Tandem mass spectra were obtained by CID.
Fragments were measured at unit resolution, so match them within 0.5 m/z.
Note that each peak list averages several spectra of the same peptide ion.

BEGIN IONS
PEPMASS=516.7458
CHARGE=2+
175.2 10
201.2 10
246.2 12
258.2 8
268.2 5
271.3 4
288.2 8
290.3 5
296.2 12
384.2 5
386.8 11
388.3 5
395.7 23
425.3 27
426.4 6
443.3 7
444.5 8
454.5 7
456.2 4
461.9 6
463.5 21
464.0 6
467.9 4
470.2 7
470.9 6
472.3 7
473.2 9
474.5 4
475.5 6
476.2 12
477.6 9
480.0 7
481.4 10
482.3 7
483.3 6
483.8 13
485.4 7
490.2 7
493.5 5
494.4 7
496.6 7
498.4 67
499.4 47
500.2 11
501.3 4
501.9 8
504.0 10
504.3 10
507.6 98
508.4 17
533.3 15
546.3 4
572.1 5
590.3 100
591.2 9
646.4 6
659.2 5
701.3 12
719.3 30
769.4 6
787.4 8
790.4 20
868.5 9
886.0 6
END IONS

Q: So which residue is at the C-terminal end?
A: Lysine [K].

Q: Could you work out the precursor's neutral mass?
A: M = (m/z − 1.00728) × 2 = 1031.477 Da.

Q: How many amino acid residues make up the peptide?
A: 10 amino acid residues.

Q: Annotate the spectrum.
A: y2 246.2, b3-18 296.2, y8-18^2 386.8, y8^2 395.7, b4-18 425.3, b4-18+i 426.4, b4 443.3, a5 472.3, y4 476.2, parent-18^2 507.6, y5 533.3, y6 590.3, y6+i 591.2, y7-18 701.3, y7 719.3, b8-18 769.4, b8 787.4, y8 790.4

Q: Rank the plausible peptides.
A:
1. ELAEGGDDVK | 99%

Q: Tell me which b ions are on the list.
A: b4 and b8.

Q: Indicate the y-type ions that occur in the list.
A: y2, y4, y5, y6, y7 and y8.

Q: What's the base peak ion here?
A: The peak at m/z 590.3 is assigned to y6, which represents the last 6 residues (GGDDVK), charge 1+.

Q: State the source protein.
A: Nucleolar protein 9 (nop9, Q92347), residues 567 to 576.